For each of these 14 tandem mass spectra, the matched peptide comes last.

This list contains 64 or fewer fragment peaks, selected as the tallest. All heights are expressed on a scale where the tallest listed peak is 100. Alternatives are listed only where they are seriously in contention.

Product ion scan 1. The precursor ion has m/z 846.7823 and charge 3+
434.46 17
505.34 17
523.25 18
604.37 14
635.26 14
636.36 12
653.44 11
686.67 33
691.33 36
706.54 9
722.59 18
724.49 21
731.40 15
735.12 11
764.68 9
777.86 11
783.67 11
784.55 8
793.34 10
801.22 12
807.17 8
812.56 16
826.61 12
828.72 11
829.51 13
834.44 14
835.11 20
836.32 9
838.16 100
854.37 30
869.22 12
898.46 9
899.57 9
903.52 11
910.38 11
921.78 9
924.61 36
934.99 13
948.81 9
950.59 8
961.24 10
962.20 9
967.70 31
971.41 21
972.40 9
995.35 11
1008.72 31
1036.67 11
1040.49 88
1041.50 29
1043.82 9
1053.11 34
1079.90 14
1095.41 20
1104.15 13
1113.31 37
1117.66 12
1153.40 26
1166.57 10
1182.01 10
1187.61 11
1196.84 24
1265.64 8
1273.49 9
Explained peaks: [(505.34, "y5"), (604.37, "y6 +V"), (691.33, "y7 +S"), (854.37, "y8 +Y"), (967.70, "y9 +L"), (1095.41, "y10 +Q"), (1166.57, "y11 +A"), (1265.64, "y12 +V"), (1113.31, "y20++"), (724.49, "b7"), (686.67, "b12++"), (722.59, "b13++ +A"), (924.61, "b16++ +QLY"), (1053.11, "b19++ +SVA"), (1153.40, "b21++ +EA"), (1196.84, "b22++ +S"), (706.54, "b7-H2O"), (1117.66, "b20++ or a10")]
Interpretation: VTLPLTVEEYQVAQLYSVAEASK, probability 0.99

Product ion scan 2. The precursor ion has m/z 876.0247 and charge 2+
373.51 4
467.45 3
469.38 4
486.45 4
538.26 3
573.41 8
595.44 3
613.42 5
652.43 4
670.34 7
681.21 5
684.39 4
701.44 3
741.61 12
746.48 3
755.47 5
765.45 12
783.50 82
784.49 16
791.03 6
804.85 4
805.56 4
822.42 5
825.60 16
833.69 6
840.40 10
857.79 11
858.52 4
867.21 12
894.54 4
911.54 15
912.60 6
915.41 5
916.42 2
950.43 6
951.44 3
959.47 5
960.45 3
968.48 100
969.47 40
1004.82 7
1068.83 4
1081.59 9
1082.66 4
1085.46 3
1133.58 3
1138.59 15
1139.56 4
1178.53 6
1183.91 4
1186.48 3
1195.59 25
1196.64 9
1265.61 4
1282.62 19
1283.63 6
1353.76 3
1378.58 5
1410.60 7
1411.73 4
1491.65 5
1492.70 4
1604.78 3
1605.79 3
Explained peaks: [(486.45, "y4"), (573.41, "y5 +S"), (783.50, "y7 +PL"), (911.54, "y8 +Q"), (1081.59, "y10 +IG"), (1138.59, "y11 +G"), (1195.59, "y12 +G"), (1282.62, "y13 +S"), (1353.76, "y14 +A"), (741.61, "y16++ +AG"), (791.03, "y17++ +V"), (613.42, "b8"), (670.34, "b9 +G"), (840.40, "b11 +IG"), (1178.53, "b14 +QPL"), (1378.58, "b16 +SL"), (1491.65, "b17 +L"), (1604.78, "b18 +L"), (894.54, "y8-NH3"), (538.26, "b7-H2O"), (595.44, "b8-H2O"), (822.42, "b11-H2O"), (765.45, "y7-H2O or b10-H2O"), (968.48, "y9 or b12"), (867.21, "p-H2O++"), (784.49, "y7 isotope"), (912.60, "y8 isotope"), (1082.66, "y10 isotope"), (1139.56, "y11 isotope"), (1196.64, "y12 isotope"), (1283.63, "y13 isotope"), (1492.70, "b17 isotope"), (1605.79, "b18 isotope")]
Interpretation: VAVAGASGGIGQPLSLLLK, probability 0.99

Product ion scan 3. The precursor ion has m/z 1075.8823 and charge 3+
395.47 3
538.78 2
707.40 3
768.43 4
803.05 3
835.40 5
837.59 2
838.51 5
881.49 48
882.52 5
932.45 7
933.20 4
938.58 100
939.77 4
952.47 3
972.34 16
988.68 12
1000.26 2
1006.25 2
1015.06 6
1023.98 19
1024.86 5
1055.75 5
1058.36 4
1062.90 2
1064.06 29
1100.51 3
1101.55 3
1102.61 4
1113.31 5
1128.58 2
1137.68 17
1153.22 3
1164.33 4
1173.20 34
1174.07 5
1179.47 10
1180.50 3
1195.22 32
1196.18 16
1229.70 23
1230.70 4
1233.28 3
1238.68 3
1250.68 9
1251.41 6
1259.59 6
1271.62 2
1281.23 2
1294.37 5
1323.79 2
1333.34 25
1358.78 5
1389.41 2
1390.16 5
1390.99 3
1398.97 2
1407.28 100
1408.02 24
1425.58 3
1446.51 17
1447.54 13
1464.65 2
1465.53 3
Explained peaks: [(988.68, "y20++"), (1023.98, "y21++ +A"), (1137.68, "y23++ +QV"), (1173.20, "y24++ +A"), (1229.70, "y25++ +I"), (1294.37, "y26++ +E"), (1358.78, "y27++ +E"), (1407.28, "y28++ +P"), (972.34, "y29+++ +T"), (768.43, "b7"), (952.47, "b9 +IA"), (1179.47, "b11 +QV"), (1250.68, "b12 +A"), (1464.65, "b14 +TI"), (881.49, "b8 or y18++"), (1180.50, "b11 isotope")]
Interpretation: (pyro)-QVTTPEEIAQVATISANGDGAIGNLISDAMKK, probability 0.90

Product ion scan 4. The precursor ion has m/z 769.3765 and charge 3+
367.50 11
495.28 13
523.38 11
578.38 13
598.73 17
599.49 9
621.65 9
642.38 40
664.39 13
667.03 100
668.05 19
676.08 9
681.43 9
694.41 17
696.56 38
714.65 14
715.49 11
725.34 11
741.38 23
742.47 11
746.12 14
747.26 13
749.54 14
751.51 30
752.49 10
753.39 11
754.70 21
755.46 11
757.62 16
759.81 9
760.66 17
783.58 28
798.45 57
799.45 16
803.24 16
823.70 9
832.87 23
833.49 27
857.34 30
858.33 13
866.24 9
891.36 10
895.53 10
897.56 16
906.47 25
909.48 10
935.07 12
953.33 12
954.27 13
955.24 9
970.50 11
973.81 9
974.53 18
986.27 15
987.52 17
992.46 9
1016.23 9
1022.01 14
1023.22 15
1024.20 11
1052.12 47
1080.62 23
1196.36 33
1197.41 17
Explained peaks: [(495.28, "y4"), (642.38, "y5 +F"), (741.38, "y6 +V"), (798.45, "y7 +G"), (897.56, "y8 +V"), (523.38, "b6"), (751.51, "b8 +DL"), (909.48, "b10 +GT"), (783.58, "b16++"), (832.87, "b17++ +V"), (906.47, "b18++ +F"), (970.50, "b19++ +Q"), (1052.12, "b20++ +Y"), (1080.62, "b21++ +G"), (696.56, "b14-H2O++"), (742.47, "y6 isotope"), (752.49, "b8 isotope"), (799.45, "y7 isotope")]
Interpretation: APAIGIDLGTTYSC(mmts)VGVFQYGK, probability 0.90

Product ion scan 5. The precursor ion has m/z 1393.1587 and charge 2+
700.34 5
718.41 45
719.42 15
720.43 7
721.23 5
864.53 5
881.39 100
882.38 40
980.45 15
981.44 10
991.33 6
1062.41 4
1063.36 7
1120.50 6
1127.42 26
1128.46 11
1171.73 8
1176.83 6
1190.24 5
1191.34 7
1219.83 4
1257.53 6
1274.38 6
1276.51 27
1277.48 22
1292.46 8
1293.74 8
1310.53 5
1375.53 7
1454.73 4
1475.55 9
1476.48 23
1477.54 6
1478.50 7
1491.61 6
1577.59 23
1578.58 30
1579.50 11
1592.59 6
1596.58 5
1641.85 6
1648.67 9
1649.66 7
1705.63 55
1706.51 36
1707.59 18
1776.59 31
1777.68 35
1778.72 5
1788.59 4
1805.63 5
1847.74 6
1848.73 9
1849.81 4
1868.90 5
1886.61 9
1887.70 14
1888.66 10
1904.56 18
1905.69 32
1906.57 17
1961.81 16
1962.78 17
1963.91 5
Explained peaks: [(718.41, "y6"), (980.45, "y8 +VY"), (1127.42, "y9 +F"), (1276.51, "y10 +C(mmts)"), (1476.48, "y12 +SL"), (1577.59, "y13 +T"), (1648.67, "y14 +A"), (1705.63, "y15 +G"), (1776.59, "y16 +A"), (1847.74, "y17 +A"), (1961.81, "y19 +GG"), (1805.63, "b19"), (700.34, "y6-H2O"), (991.33, "b11-H2O"), (1062.41, "b12-H2O"), (1063.36, "b12-NH3"), (1120.50, "b13-NH3"), (1191.34, "b14-NH3"), (1292.46, "b15-NH3"), (1491.61, "b17-H2O"), (1788.59, "b19-NH3"), (881.39, "y7 or b9"), (1886.61, "b20-H2O or y18-H2O"), (1887.70, "b20-NH3 or y18-NH3"), (1904.56, "b20 or y18"), (719.42, "y6 isotope"), (981.44, "y8 isotope"), (1128.46, "y9 isotope"), (1277.48, "y10 isotope"), (1477.54, "y12 isotope"), (1649.66, "y14 isotope"), (1706.51, "y15 isotope"), (1777.68, "y16 isotope"), (1962.78, "y19 isotope")]
Interpretation: YFAGNLASGGAAGATSLC(mmts)FVYPLDFAR, probability 0.99

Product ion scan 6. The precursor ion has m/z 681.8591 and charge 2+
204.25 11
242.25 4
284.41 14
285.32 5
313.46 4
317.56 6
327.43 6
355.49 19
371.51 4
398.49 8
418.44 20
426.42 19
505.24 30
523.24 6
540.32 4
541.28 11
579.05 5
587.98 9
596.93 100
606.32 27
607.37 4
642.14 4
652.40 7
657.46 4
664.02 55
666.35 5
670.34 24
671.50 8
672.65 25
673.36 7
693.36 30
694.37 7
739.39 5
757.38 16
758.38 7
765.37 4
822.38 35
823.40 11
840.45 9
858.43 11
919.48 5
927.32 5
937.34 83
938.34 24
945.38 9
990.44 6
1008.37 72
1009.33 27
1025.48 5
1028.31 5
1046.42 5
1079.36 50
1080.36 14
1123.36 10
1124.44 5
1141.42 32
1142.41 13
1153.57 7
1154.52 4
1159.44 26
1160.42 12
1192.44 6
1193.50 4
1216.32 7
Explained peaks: [(204.25, "y2 +GK"), (418.44, "y4 +TI"), (505.24, "y5 +S"), (606.32, "y6 +T"), (693.36, "y7 +S"), (822.38, "y8 +E"), (937.34, "y9 +D"), (1008.37, "y10 +A"), (1079.36, "y11 +A"), (540.32, "y11++"), (596.93, "y12++ +L"), (284.41, "b3 +GIL"), (355.49, "b4 +A"), (426.42, "b5 +A"), (541.28, "b6 +D"), (670.34, "b7 +E"), (757.38, "b8 +S"), (858.43, "b9 +T"), (945.38, "b10 +S"), (1046.42, "b11 +T"), (1159.44, "b12 +I"), (919.48, "y9-H2O"), (990.44, "y10-H2O"), (587.98, "y12-H2O++"), (523.24, "b6-H2O"), (652.40, "b7-H2O"), (739.39, "b8-H2O"), (840.45, "b9-H2O"), (927.32, "b10-H2O"), (1141.42, "b12-H2O"), (672.65, "p-H2O++"), (607.37, "y6 isotope"), (671.50, "b7 isotope"), (694.37, "y7 isotope"), (758.38, "b8 isotope"), (823.40, "y8 isotope"), (938.34, "y9 isotope"), (1009.33, "y10 isotope"), (1080.36, "y11 isotope"), (1142.41, "b12-H2O isotope"), (1160.42, "b12 isotope")]
Interpretation: GILAADESTSTIGK, probability 0.99

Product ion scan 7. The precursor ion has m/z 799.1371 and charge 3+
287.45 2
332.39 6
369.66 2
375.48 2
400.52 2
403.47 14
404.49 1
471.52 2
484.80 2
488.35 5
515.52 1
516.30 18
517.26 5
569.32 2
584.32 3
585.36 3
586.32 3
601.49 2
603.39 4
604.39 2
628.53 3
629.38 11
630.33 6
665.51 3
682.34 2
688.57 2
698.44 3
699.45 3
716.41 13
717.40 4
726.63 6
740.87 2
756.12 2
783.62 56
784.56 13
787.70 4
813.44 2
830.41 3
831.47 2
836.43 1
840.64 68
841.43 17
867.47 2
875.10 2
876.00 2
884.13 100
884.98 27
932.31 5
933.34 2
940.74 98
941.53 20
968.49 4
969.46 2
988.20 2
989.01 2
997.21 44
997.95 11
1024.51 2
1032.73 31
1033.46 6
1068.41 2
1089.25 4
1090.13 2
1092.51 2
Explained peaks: [(968.49, "y9"), (628.53, "y12++ +STV"), (783.62, "y15++ +PVN"), (840.64, "y16++ +N"), (884.13, "y17++ +S"), (940.74, "y18++ +I"), (997.21, "y19++ +I"), (1032.73, "y20++ +A"), (1089.25, "y21++ +I"), (403.47, "b4"), (516.30, "b5 +I"), (629.38, "b6 +I"), (716.41, "b7 +S"), (830.41, "b8 +N"), (698.44, "b7-H2O"), (404.49, "b4 isotope"), (517.26, "b5 isotope"), (630.33, "b6 isotope"), (717.40, "b7 isotope"), (831.47, "b8 isotope"), (969.46, "y9 isotope")]
Interpretation: AFIAIISNPVNSTVPIAAEVLKK, probability 0.90

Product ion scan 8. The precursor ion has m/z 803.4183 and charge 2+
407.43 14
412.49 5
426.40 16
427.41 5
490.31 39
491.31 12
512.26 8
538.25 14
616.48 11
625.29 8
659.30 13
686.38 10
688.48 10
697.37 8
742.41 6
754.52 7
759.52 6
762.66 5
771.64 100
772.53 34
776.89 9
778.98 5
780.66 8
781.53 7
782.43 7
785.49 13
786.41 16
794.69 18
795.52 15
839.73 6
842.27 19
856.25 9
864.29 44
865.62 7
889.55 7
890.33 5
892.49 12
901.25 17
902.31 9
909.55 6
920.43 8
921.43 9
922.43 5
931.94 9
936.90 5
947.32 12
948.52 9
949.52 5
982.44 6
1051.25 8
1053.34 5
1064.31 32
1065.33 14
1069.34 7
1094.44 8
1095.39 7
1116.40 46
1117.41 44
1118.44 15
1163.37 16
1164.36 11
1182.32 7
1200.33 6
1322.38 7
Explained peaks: [(490.31, "y4"), (686.38, "y6 +PV"), (947.32, "y8 +FN"), (1094.44, "y9 +F"), (616.48, "y10++ +H"), (512.26, "b5"), (659.30, "b6 +F"), (920.43, "b8 +FN"), (1116.40, "b10 +PV"), (782.43, "y7-H2O"), (491.31, "y4 isotope"), (948.52, "y8 isotope"), (1095.39, "y9 isotope")]
Interpretation: FGGLHFFNPVPVM(ox)K, probability 0.90

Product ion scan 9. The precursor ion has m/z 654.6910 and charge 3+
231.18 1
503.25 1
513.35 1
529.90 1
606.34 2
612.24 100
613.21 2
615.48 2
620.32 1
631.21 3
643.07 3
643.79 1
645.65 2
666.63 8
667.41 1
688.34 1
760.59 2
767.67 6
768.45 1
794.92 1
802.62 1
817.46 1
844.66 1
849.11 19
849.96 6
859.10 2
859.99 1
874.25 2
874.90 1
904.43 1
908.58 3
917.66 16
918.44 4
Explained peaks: [(666.63, "y12++"), (767.67, "y14++ +SD"), (849.11, "y15++ +Y"), (917.66, "y16++ +H"), (612.24, "y16+++"), (631.21, "b5"), (859.10, "b15++"), (643.07, "b11-H2O++")]
Interpretation: KHYSDLSARPFFPGLVK, probability 0.99

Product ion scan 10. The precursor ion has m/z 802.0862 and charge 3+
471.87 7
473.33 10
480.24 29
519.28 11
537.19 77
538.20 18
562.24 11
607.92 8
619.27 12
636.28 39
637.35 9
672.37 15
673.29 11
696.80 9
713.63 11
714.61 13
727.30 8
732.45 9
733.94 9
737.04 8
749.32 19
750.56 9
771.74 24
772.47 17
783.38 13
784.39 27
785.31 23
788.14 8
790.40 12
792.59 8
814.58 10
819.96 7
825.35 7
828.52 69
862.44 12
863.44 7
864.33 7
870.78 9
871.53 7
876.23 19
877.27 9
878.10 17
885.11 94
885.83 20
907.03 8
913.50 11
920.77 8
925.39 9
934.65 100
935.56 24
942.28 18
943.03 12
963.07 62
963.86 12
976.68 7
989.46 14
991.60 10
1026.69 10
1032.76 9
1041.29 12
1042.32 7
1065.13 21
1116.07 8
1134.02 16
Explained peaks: [(480.24, "y4"), (537.19, "y5 +G"), (636.28, "y6 +V"), (749.32, "y7 +L"), (862.44, "y8 +L"), (989.46, "y19++"), (727.30, "b7"), (784.39, "b8 +G"), (828.52, "b16++"), (885.11, "b17++ +L"), (934.65, "b18++ +V"), (963.07, "b19++ +G"), (991.60, "b20++ +G"), (1065.13, "b21++ +M(ox)"), (619.27, "y6-NH3"), (538.20, "y5 isotope"), (637.35, "y6 isotope"), (863.44, "y8 isotope")]
Interpretation: AIQDAEVGKSDISEVLLVGGM(ox)TR, probability 0.90

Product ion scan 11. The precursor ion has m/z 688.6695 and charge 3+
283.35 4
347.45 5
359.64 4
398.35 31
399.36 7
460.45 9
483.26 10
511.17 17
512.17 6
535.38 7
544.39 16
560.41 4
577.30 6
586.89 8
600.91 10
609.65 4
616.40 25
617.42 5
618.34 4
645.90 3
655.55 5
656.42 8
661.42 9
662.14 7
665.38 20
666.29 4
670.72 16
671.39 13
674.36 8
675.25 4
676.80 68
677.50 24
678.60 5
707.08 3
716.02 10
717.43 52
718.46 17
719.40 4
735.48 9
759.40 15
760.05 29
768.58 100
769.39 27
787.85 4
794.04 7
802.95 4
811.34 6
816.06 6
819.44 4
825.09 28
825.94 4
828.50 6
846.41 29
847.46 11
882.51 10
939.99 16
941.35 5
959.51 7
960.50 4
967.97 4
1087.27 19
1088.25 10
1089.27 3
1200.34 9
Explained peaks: [(460.45, "y4"), (616.40, "y6 +GV"), (717.43, "y7 +T"), (846.41, "y8 +E"), (768.58, "y13++"), (825.09, "y14++ +L"), (882.51, "y15++ +D"), (967.97, "y17++ +GN"), (802.95, "b14++"), (828.50, "y8-H2O"), (759.40, "y13-H2O++"), (511.17, "b5-H2O"), (811.34, "b7-H2O"), (941.35, "b8-NH3"), (600.91, "b10-H2O++"), (665.38, "b11-H2O++"), (716.02, "b12-H2O++"), (544.39, "b9-H2O++ or y14-H2O+++"), (617.42, "y6 isotope"), (718.46, "y7 isotope"), (847.46, "y8 isotope")]
Interpretation: EGNDLYHEM(ox)IETGVISLK, probability 0.99

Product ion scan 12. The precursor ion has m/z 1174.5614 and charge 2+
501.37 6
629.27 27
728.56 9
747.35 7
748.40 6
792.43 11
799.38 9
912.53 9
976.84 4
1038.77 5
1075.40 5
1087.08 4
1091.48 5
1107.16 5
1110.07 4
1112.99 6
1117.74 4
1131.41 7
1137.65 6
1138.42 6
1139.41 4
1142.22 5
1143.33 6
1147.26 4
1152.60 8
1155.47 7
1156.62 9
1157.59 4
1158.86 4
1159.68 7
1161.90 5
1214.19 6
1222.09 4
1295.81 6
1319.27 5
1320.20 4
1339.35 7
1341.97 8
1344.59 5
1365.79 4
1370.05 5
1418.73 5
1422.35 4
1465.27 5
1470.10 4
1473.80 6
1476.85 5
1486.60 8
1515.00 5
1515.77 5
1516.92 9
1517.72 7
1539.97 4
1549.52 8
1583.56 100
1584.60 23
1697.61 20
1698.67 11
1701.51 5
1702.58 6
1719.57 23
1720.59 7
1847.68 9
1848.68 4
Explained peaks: [(629.27, "y6"), (728.56, "y7 +V"), (799.38, "y8 +A"), (912.53, "y9 +L"), (1486.60, "y14"), (1583.56, "y15 +P"), (792.43, "y15++"), (1697.61, "y16 +N"), (1549.52, "b14"), (1719.57, "b16 +AV"), (1847.68, "b18 +GA"), (747.35, "b7-H2O"), (1701.51, "b16-H2O"), (1702.58, "b16-NH3"), (1156.62, "y11-H2O or b11-H2O"), (1584.60, "y15 isotope"), (1698.67, "y16 isotope"), (1720.59, "b16 isotope"), (1848.68, "b18 isotope")]
Interpretation: TC(mmts)SSIINPPQSC(mmts)ILAVGAPQTR, probability 0.90

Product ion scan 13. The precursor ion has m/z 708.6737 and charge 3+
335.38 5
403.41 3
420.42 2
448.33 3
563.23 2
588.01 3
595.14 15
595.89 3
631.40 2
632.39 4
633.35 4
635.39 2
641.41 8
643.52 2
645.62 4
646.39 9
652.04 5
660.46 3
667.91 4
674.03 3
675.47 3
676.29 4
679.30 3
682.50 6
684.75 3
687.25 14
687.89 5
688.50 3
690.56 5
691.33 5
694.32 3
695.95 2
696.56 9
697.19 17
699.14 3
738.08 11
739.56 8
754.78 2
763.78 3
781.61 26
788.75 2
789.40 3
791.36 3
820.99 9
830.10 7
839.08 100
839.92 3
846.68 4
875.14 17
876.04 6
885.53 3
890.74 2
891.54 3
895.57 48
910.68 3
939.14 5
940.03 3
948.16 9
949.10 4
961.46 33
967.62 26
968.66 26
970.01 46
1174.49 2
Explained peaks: [(631.40, "y6"), (588.01, "y11++"), (652.04, "y12++ +Q"), (687.25, "y13++ +A"), (738.08, "y14++ +T"), (781.61, "y15++ +S"), (839.08, "y16++ +D"), (895.57, "y17++ +I"), (970.01, "y18++ +C(mmts)"), (448.33, "b4"), (563.23, "b5 +D"), (961.46, "y18-NH3++ or y18-H2O++")]
Interpretation: ANC(mmts)IDSTAQPEAVFAGEVKK, probability 0.99

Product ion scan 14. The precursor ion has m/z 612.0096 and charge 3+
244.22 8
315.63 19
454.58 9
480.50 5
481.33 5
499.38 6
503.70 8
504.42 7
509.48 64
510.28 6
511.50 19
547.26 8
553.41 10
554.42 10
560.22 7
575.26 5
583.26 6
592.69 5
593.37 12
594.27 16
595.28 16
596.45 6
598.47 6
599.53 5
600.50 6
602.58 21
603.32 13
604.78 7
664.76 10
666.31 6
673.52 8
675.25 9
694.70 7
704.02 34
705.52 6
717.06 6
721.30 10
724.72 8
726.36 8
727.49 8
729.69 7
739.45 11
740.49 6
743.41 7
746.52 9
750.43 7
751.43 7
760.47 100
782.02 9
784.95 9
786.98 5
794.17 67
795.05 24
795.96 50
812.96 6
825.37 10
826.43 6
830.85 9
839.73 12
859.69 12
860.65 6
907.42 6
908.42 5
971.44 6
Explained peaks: [(244.22, "y2 +PK"), (499.38, "y5 +AIA"), (727.49, "y7 +LD"), (971.44, "y9 +DE"), (729.69, "y13++"), (603.32, "b6"), (750.43, "b7 +F"), (704.02, "b13++"), (760.47, "b14++ +I"), (795.96, "b15++ +A")]
Interpretation: HAPAIIFIDELDAIAPK, probability 0.90

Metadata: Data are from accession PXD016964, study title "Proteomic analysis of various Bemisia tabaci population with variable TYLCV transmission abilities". The sample is from Bemisia tabaci. Experimental condition: material: whole adult insects; medium: cotton seedlings. Protease for the digest: trypsin. The instrument used was LTQ Orbitrap Velos. MS2 resolution: low (0.5 m/z tolerance).